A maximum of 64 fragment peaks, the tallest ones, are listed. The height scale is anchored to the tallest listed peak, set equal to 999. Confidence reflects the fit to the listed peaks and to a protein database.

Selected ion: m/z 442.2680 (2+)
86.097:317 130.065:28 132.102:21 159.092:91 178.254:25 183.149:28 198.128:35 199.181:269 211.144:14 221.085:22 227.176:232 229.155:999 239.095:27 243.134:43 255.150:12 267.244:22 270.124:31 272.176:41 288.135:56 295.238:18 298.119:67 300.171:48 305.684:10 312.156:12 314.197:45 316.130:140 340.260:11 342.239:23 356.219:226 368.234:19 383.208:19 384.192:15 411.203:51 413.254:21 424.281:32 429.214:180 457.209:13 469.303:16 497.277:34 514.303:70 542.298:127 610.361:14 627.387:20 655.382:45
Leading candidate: LIEWLPL 0.95
Elemental formula: C45H70N8O10; Calculated monoisotopic mass: 882.5215 Da; Mass error: -0.0 ppm; Intensity explained: 86%; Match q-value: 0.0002; Taxon: Homo sapiens; Measured neutral mass: 882.521 Da; Specificity: one end was not made by the enzyme
Peak assignments:
86.097 317 imm(L/I)
130.065 28 unassigned
132.102 21 y1+
159.092 91 imm(W)
178.254 25 unassigned
183.149 28 unassigned
198.128 35 unassigned
199.181 269 a2+
211.144 14 y2-H2O+
221.085 22 unassigned
227.176 232 b2+
229.155 999 y2+
239.095 27 unassigned
243.134 43 internal-IE
255.150 12 unassigned
267.244 22 unassigned
270.124 31 unassigned
272.176 41 internal-WL-CO
288.135 56 internal-EW-CO
295.238 18 unassigned
298.119 67 internal-EW-H2O
300.171 48 internal-WL
305.684 10 unassigned
312.156 12 unassigned
314.197 45 unassigned
316.130 140 internal-EW
340.260 11 unassigned
342.239 23 y3+
356.219 226 b3+
368.234 19 unassigned
383.208 19 unassigned
384.192 15 unassigned
411.203 51 internal-IEW-H2O
413.254 21 unassigned
424.281 32 unassigned
429.214 180 internal-IEW
457.209 13 unassigned
469.303 16 unassigned
497.277 34 unassigned
514.303 70 a4+
542.298 127 b4+
610.361 14 unassigned
627.387 20 a5+
655.382 45 b5+

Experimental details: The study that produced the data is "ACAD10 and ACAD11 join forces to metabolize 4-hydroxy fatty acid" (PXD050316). This one is from Homo sapiens. Conditions of this sample: material: cell lysate affinity pull-down; extract: anti-HA pull-down. The peptides come from proteins digested with trypsin. Which instrument and fragmentation? Orbitrap Fusion Lumos and HCD.